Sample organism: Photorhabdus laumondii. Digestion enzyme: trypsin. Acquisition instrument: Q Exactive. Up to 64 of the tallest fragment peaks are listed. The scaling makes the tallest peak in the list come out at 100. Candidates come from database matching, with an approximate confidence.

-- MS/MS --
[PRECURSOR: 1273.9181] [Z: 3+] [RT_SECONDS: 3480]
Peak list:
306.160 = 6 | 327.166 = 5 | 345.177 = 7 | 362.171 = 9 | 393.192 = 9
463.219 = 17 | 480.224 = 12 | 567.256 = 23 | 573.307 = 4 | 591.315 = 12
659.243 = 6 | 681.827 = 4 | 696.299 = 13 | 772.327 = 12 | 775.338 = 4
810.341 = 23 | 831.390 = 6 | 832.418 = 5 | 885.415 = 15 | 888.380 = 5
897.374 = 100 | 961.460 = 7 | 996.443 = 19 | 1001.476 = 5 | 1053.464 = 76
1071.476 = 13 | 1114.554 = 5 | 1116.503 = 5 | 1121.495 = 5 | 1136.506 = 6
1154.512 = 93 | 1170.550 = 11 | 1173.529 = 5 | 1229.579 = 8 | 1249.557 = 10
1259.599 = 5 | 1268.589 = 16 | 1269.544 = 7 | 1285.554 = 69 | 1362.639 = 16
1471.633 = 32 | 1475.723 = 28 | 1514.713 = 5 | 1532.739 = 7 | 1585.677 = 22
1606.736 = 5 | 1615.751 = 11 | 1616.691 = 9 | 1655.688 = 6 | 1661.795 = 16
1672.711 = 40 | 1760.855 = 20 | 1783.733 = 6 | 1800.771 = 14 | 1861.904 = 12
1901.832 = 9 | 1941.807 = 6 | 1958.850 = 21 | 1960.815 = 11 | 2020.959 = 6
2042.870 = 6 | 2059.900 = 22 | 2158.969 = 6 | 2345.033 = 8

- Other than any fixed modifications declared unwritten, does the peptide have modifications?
  Yep: carbamidomethylation on C10.

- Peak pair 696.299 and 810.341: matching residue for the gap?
  The two peaks differ by 114.042; this matches asparagine (N), residue mass 114.043.

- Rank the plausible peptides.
  #1 FVDTKPGSEC(+57.02)QLLGEVTGTQSNWMTGVSNESSSMR, probability 99%

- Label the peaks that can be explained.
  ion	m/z
y2	306.160
y3	393.192
y4	480.224
y5	567.256
y6	696.299
y7	810.341
y8	897.374
y9	996.443
y10	1053.464
y11	1154.512
y12	1285.554
y13	1471.633
y14	1585.677
y15	1672.711
y16	1800.771
y18	1958.850
y19	2059.900
y20	2158.969
y22	2345.033
b3	362.171
b4	463.219
b5	591.315
b8	832.418
b9	961.460
b10	1121.495
b11	1249.557
b12	1362.639
b12++	681.827
b13	1475.723
b14	1532.739
b15	1661.795
b15++	831.390
b16	1760.855
b17	1861.904
y11-H2O	1136.506
y15-NH3	1655.688
y16-NH3	1783.733
y18-NH3	1941.807
y19-NH3	2042.870
y20-NH3++	1071.476
b5-H2O	573.307
b19-H2O++	1001.476
int(DTK-H2O)	327.166
int(DTK)	345.177
int(PGSEC(+57.02)Q)	659.243

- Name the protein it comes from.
  DUF4156 domain-containing protein (GPY51_18430, A0A6L9JPJ8), residues 33 to 67.

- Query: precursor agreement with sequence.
  Referenced to the computed m/z of 1273.9135, the error is +3.6 ppm.